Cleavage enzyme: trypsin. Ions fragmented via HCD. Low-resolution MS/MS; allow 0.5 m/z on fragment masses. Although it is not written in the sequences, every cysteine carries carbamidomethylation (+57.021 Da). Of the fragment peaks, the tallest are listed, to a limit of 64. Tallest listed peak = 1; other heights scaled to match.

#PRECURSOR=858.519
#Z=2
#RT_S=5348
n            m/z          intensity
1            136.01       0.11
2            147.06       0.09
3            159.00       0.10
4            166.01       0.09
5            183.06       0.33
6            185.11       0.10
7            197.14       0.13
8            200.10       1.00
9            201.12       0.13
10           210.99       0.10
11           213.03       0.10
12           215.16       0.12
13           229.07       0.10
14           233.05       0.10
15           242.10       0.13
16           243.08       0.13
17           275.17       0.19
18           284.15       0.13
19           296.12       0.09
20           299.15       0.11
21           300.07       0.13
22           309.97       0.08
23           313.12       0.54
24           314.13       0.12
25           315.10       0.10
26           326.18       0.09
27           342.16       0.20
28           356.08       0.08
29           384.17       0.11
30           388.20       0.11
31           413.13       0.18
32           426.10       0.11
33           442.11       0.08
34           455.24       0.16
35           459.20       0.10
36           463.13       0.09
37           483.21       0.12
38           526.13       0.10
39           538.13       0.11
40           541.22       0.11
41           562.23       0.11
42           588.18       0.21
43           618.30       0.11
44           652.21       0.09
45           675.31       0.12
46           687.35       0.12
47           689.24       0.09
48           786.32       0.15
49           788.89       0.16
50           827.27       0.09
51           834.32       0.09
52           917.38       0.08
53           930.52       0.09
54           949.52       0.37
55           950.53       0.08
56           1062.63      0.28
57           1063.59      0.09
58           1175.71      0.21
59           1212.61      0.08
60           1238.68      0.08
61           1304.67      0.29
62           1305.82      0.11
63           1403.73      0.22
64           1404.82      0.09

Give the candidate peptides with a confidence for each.
AQIVELLYVVEALKK (almost certain, 99%)

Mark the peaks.
immonium Y 136.01, y1 147.06, b2-NH3 183.06, b2 200.10, y2 275.17, b3-NH3 296.12, b3 313.12, a4 384.17, y3 388.20, y4 459.20, b5 541.22, y5 or y10++ 588.18, y6 687.35, y7 786.32, b8 930.52, y8 949.52, y8 M+1 950.53, y9 1062.63, y9 M+1 1063.59, y10 1175.71, y11 1304.67, y11 M+1 1305.82, y12 1403.73, y12 M+1 1404.82

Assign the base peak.
Ion b2 is the peak at m/z 200.10: the first 2 residues (AQ), charge 1+.